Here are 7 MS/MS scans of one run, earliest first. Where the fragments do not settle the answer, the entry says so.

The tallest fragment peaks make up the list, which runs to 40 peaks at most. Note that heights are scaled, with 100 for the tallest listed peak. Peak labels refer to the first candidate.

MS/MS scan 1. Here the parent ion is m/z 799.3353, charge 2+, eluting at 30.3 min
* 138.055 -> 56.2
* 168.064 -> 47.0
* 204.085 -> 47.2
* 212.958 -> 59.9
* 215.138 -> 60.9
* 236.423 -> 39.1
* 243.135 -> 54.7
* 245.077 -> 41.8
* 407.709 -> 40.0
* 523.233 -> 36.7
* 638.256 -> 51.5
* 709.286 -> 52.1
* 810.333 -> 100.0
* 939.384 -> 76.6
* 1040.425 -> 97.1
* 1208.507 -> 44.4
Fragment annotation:
a2 215.138
b2 243.135
internal ED 245.077
y4 523.233
y5 638.256
y6 709.286
y7 810.333
y8 939.384
y9 1040.425
y11-H2O 1208.507
Potential peptides:
#1 ELEDATETADAM(+31.99)NR (85%)

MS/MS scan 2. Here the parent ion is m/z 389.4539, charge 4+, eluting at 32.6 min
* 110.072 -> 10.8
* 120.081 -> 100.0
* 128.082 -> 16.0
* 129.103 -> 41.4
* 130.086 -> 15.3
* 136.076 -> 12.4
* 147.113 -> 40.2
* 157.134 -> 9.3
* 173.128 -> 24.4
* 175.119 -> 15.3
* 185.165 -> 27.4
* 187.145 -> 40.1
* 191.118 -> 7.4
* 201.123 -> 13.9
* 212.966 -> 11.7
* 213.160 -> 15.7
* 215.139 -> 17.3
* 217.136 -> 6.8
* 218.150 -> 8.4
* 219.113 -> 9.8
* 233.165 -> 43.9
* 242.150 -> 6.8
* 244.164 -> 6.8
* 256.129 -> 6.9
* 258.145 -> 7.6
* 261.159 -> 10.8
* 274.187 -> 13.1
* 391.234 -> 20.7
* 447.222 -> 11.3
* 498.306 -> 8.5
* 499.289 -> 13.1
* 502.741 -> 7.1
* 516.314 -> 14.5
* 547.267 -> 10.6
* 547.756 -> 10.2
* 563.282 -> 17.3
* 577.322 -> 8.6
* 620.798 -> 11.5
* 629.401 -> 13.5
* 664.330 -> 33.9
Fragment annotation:
H immonium 110.072
F immonium 120.081
y1-H2O 129.103
y1-NH3 130.086
y1 147.113
a2 173.128
b2 201.123
y2 218.150
y8^2 447.222
y9-H2O^2 502.741
y10^2 547.267
y11^2 620.798
Potential peptides:
#1 VTIFAEGC(+71.04)HGHLAK picked at isotope +1 (90%)

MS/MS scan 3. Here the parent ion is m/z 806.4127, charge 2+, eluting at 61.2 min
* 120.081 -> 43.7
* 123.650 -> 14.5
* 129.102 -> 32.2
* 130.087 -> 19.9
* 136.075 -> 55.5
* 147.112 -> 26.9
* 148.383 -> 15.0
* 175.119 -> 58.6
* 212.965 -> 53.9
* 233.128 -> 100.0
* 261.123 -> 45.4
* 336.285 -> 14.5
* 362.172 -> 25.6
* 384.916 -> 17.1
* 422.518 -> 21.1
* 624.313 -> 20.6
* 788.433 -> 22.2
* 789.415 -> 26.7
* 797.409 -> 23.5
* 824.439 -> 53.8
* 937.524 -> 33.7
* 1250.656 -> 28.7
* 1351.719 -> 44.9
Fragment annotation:
F immonium 120.081
y1-H2O 129.102
y1-NH3 130.087
Y immonium 136.075
y1 147.112
a2 233.128
b2 261.123
b3 362.172
y5 624.313
precursor-H2O^2 797.409
y7 824.439
y8 937.524
y11 1250.656
y12 1351.719
Potential peptides:
#1 PYTGQQISLFQAMK (90%)

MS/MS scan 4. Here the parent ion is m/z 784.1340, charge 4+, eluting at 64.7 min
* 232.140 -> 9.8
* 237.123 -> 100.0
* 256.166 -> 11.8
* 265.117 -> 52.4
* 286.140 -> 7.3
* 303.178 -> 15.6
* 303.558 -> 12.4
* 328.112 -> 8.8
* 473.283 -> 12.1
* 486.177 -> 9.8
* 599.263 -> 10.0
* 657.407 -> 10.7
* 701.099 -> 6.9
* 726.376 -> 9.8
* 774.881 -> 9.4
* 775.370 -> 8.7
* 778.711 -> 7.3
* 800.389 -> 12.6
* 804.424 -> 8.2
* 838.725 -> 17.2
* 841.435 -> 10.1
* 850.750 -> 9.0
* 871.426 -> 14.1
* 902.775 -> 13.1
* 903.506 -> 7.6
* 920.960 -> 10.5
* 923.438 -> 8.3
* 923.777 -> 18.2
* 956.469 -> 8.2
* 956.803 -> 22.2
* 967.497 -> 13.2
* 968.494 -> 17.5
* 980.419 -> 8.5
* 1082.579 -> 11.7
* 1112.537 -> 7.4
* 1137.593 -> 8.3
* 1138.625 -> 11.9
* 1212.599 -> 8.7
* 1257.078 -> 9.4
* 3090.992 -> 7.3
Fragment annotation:
a2 237.123
internal VGV 256.166
b2 265.117
y2 303.178
y4 473.283
y14^2 841.435
y23^3 871.426
y25^3 923.438
y25^3 13C 923.777
y26^3 956.469
y26^3 13C 956.803
y10 1212.599
y22^2 1257.078
Potential peptides:
#1 TYVGVVDGEDEKASPQLMEIM(+15.99)NHVLGQR picked at isotope +2 (80%)
#2 TYVGVVDGEDEKASPQLM(+15.99)EIMNHVLGQR picked at isotope +2 (5%)
The peaks do not settle the modification site.

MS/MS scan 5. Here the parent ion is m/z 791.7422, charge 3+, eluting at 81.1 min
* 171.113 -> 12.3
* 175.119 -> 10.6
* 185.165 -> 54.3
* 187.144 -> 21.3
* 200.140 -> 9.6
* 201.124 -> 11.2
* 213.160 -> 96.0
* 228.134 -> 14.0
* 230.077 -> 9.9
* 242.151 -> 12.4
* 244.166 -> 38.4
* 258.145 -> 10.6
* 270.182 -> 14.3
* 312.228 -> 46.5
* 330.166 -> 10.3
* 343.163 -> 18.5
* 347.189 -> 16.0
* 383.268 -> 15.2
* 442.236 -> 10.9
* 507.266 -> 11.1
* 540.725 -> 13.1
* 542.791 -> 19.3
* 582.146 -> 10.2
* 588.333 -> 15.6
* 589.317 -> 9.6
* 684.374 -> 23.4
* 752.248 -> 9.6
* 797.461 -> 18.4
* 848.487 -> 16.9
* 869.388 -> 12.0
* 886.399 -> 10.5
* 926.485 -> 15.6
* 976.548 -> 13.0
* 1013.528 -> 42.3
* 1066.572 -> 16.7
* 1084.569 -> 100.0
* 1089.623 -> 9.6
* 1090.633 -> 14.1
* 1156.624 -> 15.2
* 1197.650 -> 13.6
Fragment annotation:
internal IG 171.113
a2 185.165
internal LS 201.124
b2 213.160
internal GLG 228.134
y2-H2O 258.145
internal VIG 270.182
b3 312.228
y3-NH3 330.166
y3 347.189
internal LVIG 383.268
y9^2 507.266
y10^2 542.791
y6 684.374
y7 797.461
y8 926.485
y9 1013.528
y10-H2O 1066.572
y10 1084.569
y11 1197.650
Potential peptides:
#1 VLVIGLGNSGC(+47.98)DIASELSHIAEK (35%)

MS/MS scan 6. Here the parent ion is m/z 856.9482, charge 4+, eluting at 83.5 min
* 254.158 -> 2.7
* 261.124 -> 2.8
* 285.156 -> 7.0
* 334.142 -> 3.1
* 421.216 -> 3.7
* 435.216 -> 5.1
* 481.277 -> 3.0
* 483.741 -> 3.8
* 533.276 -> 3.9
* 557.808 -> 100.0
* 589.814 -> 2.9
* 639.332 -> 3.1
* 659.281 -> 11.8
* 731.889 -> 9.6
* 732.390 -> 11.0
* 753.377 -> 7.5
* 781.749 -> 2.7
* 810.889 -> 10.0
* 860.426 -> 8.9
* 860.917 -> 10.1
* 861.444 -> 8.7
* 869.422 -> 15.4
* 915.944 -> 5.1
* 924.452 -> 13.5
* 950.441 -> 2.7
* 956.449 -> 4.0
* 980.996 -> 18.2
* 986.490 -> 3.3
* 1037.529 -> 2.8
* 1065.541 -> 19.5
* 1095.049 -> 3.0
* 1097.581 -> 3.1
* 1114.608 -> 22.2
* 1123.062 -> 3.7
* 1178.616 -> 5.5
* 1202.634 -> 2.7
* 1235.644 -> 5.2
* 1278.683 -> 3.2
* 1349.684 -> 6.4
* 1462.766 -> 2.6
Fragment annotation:
internal PR 254.158
b2 261.124
internal LGN 285.156
internal PVLGN 481.277
y9^2 557.808
b6 659.281
y12^2 753.377
y13^2 810.889
y14^2 860.426
y7 861.444
b8 869.422
y15-NH3^2 915.944
y15^2 924.452
y16^2 980.996
y17^2 1037.529
b10 1065.541
y9-NH3 1097.581
y9 1114.608
y19^2 1123.062
b11 1178.616
b12 1235.644
b13 1349.684
b14 1462.766
Potential peptides:
#1 YPPGPM(+15.99)PLPVLGNLLQVDFEDPRPSFNQLR picked at isotope +2 (60%)
#2 YPP(+15.99)GPMPLPVLGNLLQVDFEDPRPSFNQLR picked at isotope +2 (20%)
#3 PYPGPM(+15.99)PLPVLGNLLQVDFEDPRPSFNQLR picked at isotope +2 (10%)

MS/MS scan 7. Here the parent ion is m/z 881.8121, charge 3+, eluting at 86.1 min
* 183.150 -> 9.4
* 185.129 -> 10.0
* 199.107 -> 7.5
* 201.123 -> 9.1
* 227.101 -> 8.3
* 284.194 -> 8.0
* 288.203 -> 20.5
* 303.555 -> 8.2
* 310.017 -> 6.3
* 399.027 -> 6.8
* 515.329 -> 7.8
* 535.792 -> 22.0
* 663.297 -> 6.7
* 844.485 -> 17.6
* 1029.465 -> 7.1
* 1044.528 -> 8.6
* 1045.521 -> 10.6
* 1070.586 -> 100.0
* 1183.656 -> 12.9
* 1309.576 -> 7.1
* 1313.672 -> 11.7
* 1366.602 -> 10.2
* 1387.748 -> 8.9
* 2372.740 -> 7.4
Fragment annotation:
internal PE-CO 199.107
internal PE 227.101
y2 288.203
y4 515.329
y9^2 535.792
y7 844.485
y9 1070.586
y10 1183.656
b13 1313.672
y12 1387.748
Potential peptides:
#1 AAPILYAVWAEAGFLPESELLNLR (90%)

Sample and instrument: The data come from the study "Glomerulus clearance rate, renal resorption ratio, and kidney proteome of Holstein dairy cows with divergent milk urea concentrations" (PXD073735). Derived from Bos taurus. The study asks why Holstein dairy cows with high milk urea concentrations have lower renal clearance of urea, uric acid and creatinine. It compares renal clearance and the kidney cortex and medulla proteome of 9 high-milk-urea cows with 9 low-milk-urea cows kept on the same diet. The sample: strain: German Holstein; material: kidney cortex and medulla; medium: total mixed ration, 15% crude protein. The peptides result from digestion with trypsin. The instrument used was Q Exactive HF.